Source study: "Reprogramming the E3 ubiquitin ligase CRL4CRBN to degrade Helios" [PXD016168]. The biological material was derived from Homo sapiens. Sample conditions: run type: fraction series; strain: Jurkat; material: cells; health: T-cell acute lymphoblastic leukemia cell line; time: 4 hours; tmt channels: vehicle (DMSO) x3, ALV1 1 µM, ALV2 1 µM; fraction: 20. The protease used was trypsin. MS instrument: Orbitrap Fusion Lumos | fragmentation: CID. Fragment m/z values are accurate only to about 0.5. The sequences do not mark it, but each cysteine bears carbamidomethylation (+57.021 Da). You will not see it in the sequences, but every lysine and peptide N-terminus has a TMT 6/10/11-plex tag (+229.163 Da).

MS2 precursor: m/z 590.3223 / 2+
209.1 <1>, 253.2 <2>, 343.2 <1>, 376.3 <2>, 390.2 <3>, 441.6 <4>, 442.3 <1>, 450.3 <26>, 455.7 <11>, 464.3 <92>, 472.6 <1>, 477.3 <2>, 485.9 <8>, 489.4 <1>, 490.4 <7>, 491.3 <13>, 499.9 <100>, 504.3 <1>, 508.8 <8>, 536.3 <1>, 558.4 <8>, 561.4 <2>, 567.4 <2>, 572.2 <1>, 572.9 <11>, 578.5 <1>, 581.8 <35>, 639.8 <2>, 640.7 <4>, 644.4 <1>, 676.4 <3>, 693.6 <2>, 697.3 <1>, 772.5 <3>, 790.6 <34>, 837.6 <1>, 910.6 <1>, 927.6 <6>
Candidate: LFVSNHAY
Confidence: very high
Modifications: only the fixed ones
Calculated monoisotopic mass: 1178.6287 Da
Source protein: Fructose-bisphosphate aldolase A (ALDOA, P04075)
Protein positions: 357-364
Protein's organism: Homo sapiens
Termini: one end was not made by the enzyme
Marked peaks:
499.9,b7^2+
464.3,b6^2+
581.8,p-18^2+
790.6,b5
490.4,b2
927.6,b6
676.4,b4
390.2,y3
772.5,b5-18
253.2,y2